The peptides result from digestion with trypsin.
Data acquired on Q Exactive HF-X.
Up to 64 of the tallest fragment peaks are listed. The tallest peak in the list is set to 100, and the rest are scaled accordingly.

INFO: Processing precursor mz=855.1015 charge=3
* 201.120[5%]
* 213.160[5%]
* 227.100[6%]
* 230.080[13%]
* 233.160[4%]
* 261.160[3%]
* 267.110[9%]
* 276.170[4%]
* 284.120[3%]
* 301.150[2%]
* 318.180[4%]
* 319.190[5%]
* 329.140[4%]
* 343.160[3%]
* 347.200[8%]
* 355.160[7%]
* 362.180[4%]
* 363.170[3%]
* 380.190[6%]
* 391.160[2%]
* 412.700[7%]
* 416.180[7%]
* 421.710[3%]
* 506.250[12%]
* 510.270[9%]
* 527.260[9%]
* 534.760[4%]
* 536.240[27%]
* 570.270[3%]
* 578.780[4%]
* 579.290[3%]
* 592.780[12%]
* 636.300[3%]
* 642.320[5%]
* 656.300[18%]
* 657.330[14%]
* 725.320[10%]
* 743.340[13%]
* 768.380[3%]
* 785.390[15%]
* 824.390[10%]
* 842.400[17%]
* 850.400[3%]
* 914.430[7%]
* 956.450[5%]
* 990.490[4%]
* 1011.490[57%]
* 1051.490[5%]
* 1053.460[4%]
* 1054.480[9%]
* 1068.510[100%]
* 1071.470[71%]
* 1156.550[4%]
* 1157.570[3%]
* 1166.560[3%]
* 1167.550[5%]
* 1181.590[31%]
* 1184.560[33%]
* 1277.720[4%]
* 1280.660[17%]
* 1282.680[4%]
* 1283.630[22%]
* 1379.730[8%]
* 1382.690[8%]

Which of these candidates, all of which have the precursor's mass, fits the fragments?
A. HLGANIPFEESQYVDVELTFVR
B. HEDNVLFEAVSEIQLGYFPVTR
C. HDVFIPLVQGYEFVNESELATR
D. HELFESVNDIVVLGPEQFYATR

D = HELFESVNDIVVLGPEQFYATR.

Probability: 99%
Peak assignments:
1068.510: y9
1071.470: b9
1011.490: y8
1184.560: b10
1181.590: y10
536.240: b9²⁺
1283.630: b11
656.300: b5
1280.660: y11
842.400: b7
785.390: y6
657.330: y5
743.340: b6
506.250: y8²⁺
592.780: b10²⁺
725.320: b6-H2O
824.390: b7-H2O
510.270: y4
267.110: b2
527.260: b4
1382.690: b12
1379.730: y12
347.200: y3
914.430: y7
416.180: int. SVND
412.700: b7-H2O²⁺
355.160: int. PEQ
227.100: int. PE
380.190: b3
1167.550: b10-NH3
642.320: b11²⁺
213.160: int. IV
956.450: b8
1051.490: y9-NH3
534.760: y9²⁺
362.180: b3-H2O
276.170: y2
1053.460: b9-H2O
421.710: b7²⁺
768.380: y6-NH3
363.170: b6-H2O²⁺
261.160: int. LF
343.160: int. NDI
1166.560: b10-H2O
301.150: int. SVN